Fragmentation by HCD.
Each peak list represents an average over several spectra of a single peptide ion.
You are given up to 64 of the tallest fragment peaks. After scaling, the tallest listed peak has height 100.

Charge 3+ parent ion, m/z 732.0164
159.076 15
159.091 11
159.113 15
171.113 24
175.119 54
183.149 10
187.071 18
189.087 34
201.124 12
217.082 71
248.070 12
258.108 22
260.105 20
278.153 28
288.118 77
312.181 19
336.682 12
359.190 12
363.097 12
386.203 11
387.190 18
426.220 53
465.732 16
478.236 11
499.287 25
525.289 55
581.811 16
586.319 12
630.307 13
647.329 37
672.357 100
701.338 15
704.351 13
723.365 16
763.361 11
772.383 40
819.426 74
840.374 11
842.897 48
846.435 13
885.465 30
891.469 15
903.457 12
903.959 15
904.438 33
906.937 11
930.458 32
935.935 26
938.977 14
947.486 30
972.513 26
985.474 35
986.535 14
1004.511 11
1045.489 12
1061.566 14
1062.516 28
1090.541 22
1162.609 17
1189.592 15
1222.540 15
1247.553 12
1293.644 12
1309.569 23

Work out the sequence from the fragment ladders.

Precursor (3+) at m/z 732.0164: neutral mass 2193.027 Da.

y series from the C-terminal end, starting value H2O + H+ (19.018):
y1 175.119: +156.101 = R
y2 312.181: +137.062 = H
y3 426.220: +114.039 = N
y4 525.289: +99.069 = V
y5 672.357: +147.068 = F
y6 819.426: +147.069 = F
y7 947.486: +128.060 = Q
y8 1062.516: +115.030 = D
y? 1222.540: +160.024 = a gap, perhaps C + G
y? 1309.569: +87.029 = S
Last y -> MH+ (whole peptide): 884.47 = a stretch that the mass alone does not identify

b ladder, read from the N-terminal end, beginning with a proton (1.007):
b2 217.082: +216.075 = a gap, perhaps C + L/I, or D + T, or E + S
b3 288.118: +71.036 = A
b4 387.190: +99.072 = V
b6 630.307: +243.117 = a gap, perhaps D + K, or G + W, or R + S
b7 701.338: +71.031 = A
b8 772.383: +71.045 = A
b9 885.465: +113.082 = L/I
b? 1247.553: +362.088 = a stretch that the mass alone does not identify

These steps get as far as [216.075 Da]AV[243.117 Da]AALS[160.024 Da]DQFFVNHR, leaving the gaps open. Each L may be isoleucine.

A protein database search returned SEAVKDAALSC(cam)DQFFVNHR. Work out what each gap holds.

The gap of 216.075 is SE, calculated 216.075.
The gap of 243.117 is KD, calculated 243.122.
The gap of 160.024 is C(cam), calculated 160.031.
Peptide mass: 2193.027 Da (calculated).

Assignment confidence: 99%
Peak assignments: 159.08 -> internal DA-CO, 171.11 -> internal AV, 175.12 -> y1, 187.07 -> internal DA, 189.09 -> a2, 201.12 -> internal LS, 217.08 -> b2, 248.07 -> internal SC(cam), 258.11 -> internal DAA, 288.12 -> b3, 312.18 -> y2, 336.68 -> y5²⁺, 359.19 -> a4, 363.10 -> internal SC(cam)D, 386.20 -> internal KDAA, 387.19 -> b4, 426.22 -> y3, 465.73 -> y7-NH3²⁺, 478.24 -> b10-NH3²⁺, 525.29 -> y4, 630.31 -> b6, 672.36 -> y5, 701.34 -> b7, 772.38 -> b8, 819.43 -> y6, 840.37 -> y14²⁺, 885.47 -> b9, 904.44 -> y15²⁺, 930.46 -> y7-NH3, 947.49 -> y7, 1045.49 -> y8-NH3, 1062.52 -> y8, 1222.54 -> y9, 1247.55 -> b12, 1309.57 -> y10